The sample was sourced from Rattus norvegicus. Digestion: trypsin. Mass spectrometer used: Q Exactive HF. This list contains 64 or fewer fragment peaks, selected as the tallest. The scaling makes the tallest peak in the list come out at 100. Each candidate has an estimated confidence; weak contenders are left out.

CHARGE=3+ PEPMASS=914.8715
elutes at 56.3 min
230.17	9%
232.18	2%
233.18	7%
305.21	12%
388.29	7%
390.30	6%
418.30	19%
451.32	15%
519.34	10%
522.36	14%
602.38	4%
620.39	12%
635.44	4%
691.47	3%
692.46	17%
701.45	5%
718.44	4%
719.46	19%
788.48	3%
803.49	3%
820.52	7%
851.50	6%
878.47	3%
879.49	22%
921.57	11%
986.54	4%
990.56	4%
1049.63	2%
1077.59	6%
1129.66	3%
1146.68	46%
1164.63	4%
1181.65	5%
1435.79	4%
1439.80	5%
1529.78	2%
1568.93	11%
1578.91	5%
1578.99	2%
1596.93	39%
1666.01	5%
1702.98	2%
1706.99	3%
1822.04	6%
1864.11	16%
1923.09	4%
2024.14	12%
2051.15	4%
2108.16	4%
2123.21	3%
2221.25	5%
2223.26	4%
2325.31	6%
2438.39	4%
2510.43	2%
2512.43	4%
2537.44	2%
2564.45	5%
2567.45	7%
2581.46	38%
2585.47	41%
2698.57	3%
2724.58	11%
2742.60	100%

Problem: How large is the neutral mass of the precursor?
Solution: 2741.593 Da, found by subtracting 1.00728 from the m/z and multiplying the difference by 3.

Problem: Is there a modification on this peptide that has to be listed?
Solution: Yes, it has a TMTpro tag on the N-terminus, carbamidomethylation on C5, a TMTpro tag on K9 and a TMTpro tag on K17.

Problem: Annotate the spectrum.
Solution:
| m/z | ion |
|---|---|
| 451.32 | y1 |
| 522.36 | y2 |
| 635.44 | y3 |
| 692.46 | y4 |
| 820.52 | y5 |
| 921.57 | y6 |
| 1049.63 | y7 |
| 1146.68 | y8 |
| 1578.99 | y9 |
| 1666.01 | y10 |
| 1864.11 | y12 |
| 2024.14 | y13 |
| 2123.21 | y14 |
| 2325.31 | y16 |
| 418.30 | b1 |
| 519.34 | b2 |
| 620.39 | b3 |
| 719.46 | b4 |
| 879.49 | b5 |
| 1077.59 | b7 |
| 1164.63 | b8 |
| 1596.93 | b9 |
| 1822.04 | b11 |
| 1923.09 | b12 |
| 2051.15 | b13 |
| 2108.16 | b14 |
| 2221.25 | b15 |
| 803.49 | y5-NH3 |
| 1129.66 | y8-NH3 |
| 602.38 | b3-H2O |
| 701.45 | b4-H2O |
| 1578.91 | b9-H2O |
| 390.30 | a1 |
| 691.47 | a4 |
| 851.50 | a5 |
| 1568.93 | a9 |
| 2742.60 | precursor |
| 718.44 | internal PTSK[TMTpro] |
| 305.21 | cleaved tag |

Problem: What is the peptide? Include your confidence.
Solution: [TMTpro]-LTTVC[Carbamidomethyl]PTSK[TMTpro]PQTQGLAK[TMTpro]
Estimated probability: 99%
Other possibilities: none close

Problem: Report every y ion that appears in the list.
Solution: y1, y2, y3, y4, y5, y6, y7, y8, y9, y10, y12, y13, y14 and y16.

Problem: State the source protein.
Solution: Proto-oncogene tyrosine-protein kinase Src (Src, Q9WUD9), residues 244 to 260.

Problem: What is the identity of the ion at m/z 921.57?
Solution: Peak m/z 921.57 -> y6: the last 6 residues (TQGLAK), charge 1+.